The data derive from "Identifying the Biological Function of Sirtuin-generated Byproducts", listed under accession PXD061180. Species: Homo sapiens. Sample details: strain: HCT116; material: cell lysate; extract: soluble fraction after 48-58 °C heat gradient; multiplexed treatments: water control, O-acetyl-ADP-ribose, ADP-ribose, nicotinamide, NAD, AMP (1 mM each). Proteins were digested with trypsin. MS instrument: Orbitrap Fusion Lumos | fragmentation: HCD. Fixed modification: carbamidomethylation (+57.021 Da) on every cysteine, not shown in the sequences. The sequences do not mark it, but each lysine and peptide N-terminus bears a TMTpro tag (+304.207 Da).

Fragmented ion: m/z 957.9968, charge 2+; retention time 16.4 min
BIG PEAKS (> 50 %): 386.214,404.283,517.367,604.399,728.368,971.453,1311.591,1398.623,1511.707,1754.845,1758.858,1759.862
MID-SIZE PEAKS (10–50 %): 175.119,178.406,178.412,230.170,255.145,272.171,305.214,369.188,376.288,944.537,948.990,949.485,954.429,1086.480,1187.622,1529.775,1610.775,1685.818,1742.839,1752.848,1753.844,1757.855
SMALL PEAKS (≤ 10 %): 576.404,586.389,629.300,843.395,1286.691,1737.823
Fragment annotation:
- 175.119: y1 +R
- 272.171: y2 +P
- 386.214: y3 +N
- 629.300: y5 +QD
- 728.368: y6 +V
- 843.395: y7 +D
- 971.453: y8 +Q
- 1086.480: y9 +D
- 1311.591: y11 +PQ
- 1398.623: y12 +S
- 1511.707: y13 +L
- 404.283: b1 +V
- 517.367: b2 +L
- 604.399: b3 +S
- 944.537: b6 +PQD
- 1187.622: b8 +QD
- 1286.691: b9 +V
- 1529.775: b11 +QD
- 255.145: y2-17
- 369.188: y3-17
- 954.429: y8-17
- 586.389: b3-18
- 376.288: a1
- 576.404: a3
- 948.990: parent-18^2+
- 949.485: parent-17^2+
- 305.214: cleaved tag
Candidate peptides:
1. VLSPQDQDVQDNPR (prob. 99%)
Mods: only the fixed ones
Theoretical neutral mass: 1913.9768 Da
Mass error: +1.2 ppm
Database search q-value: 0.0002
Species: Homo sapiens
Measured neutral mass: 1913.979 Da
Order taken from the database: P4-Q5, Q10-D11